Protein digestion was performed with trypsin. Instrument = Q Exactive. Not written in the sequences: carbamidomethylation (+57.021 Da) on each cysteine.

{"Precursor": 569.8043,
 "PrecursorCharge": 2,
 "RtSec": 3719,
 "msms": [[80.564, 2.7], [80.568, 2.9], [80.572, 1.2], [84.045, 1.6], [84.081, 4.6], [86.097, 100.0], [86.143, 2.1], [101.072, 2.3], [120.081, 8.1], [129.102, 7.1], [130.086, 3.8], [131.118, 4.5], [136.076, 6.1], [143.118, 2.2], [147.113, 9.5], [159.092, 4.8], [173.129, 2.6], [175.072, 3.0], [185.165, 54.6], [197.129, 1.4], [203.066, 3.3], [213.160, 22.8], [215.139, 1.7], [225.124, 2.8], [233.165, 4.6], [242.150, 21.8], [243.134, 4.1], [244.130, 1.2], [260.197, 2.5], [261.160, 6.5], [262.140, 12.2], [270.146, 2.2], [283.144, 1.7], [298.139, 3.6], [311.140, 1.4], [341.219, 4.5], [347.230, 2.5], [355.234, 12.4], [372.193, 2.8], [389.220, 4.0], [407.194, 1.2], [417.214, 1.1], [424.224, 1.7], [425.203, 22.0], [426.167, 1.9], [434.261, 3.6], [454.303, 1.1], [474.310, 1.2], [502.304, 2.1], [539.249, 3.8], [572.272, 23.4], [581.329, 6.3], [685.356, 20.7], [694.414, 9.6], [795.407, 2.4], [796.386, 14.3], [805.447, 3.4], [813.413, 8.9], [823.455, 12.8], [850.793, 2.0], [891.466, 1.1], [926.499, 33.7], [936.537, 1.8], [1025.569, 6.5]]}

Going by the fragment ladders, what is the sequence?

The precursor ion at m/z 569.8043 carries charge 2+, so its neutral mass is 1137.594 Da.

y-ion series, C-terminus onward, starting at 19.018 (water plus a proton):
y1 147.113: +128.095 = K
y2 260.197: +113.084 = L/I
y3 347.230: +87.033 = S
y4 434.261: +87.031 = S
y5 581.329: +147.068 = F
y6 694.414: +113.085 = L/I
y7 823.455: +129.041 = E
y8 936.537: +113.082 = L/I
Gap between the last y ion and the whole peptide (MH+): 202.06 = a gap that could be A + M, or D + S

Combined: <202.06>LELFSSLK. These steps give only the mass of each gap. Each L may be isoleucine.

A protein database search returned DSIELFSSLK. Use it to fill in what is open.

DS accounts for the 202.06 gap (calc. 202.059).
The whole peptide comes to 1137.592 Da, against 1137.594 measured.

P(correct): 0.99
Peaks accounted for: [(147.113, "y1"), (260.197, "y2"), (347.230, "y3"), (434.261, "y4"), (581.329, "y5"), (694.414, "y6"), (823.455, "y7"), (936.537, "y8"), (203.066, "b2"), (129.102, "y1-H2O"), (130.086, "y1-NH3"), (805.447, "y7-H2O"), (298.139, "b3-H2O"), (175.072, "a2"), (84.045, "immonium E-H2O"), (84.081, "immonium K-NH3"), (86.097, "immonium L/I"), (120.081, "immonium F")]
Another precursor seems to contribute: IVLQLFYDK (2+), giving b2 213.160, y2 262.140, y3 425.203, b4 454.303, y4 572.272, y5 685.356, y6 813.413, y7 926.499, y8 1025.569